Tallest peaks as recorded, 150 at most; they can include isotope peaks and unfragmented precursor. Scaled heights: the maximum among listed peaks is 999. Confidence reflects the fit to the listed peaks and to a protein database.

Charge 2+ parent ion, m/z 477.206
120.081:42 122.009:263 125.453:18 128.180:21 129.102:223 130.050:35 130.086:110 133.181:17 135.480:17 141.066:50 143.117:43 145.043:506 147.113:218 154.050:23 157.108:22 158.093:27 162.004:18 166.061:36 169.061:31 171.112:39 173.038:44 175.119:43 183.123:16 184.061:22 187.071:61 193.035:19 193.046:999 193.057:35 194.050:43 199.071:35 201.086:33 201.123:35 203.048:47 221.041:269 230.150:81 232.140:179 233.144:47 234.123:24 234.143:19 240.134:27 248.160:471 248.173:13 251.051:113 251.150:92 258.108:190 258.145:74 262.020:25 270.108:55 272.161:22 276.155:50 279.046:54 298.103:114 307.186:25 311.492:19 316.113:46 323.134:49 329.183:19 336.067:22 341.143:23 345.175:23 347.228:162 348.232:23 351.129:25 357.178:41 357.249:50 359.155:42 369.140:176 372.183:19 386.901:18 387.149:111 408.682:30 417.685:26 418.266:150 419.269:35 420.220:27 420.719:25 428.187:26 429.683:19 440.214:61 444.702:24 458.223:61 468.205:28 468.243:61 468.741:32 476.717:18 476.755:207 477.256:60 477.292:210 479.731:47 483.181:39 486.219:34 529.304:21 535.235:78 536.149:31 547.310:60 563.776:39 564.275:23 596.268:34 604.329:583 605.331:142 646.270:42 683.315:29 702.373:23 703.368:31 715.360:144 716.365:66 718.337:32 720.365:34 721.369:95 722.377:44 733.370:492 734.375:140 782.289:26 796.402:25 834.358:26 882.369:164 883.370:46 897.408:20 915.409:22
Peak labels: 129.102 y1-18, 130.086 y1-17, 143.117 int AV-28, 147.113 y1, 169.061 int EG-18, 171.112 int AV, 187.071 int EG, 193.046 a2, 194.050 a2 M+1, 201.086 int EA, 201.123 y4-17^2+, 221.041 b2, 230.150 y2-18, 248.160 y2, 251.051 int C(mmts)E-28, 258.108 int GEA, 272.161 int AVT, 279.046 int C(mmts)E, 298.103 int EGE-18, 316.113 int EGE, 336.067 int C(mmts)EG, 347.228 y3, 348.232 y3 M+1, 357.178 int GEAV, 387.149 int EGEA, 418.266 y4, 419.269 y4 M+1, 468.205 p-18^2+, 536.149 b5, 547.310 y5, 604.329 y6, 605.331 y6 M+1, 715.360 y7-18, 716.365 y7-18 M+1, 733.370 y7, 734.375 y7 M+1, 882.369 y8, 883.370 y8 M+1
Candidate sequences:
#1 AC(mmts)EGEAVTK (confidence 0.99)
Modifications: methylthio (MMTS) blocking on C2
Bonds covered: 8 of 8
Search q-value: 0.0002
Neutral mass: 952.397 Da
Peptide ends: one end was not made by the enzyme

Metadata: Derived from Marchantia polymorpha. Cleavage enzyme: trypsin. Acquisition: HCD on Orbitrap Exploris 480.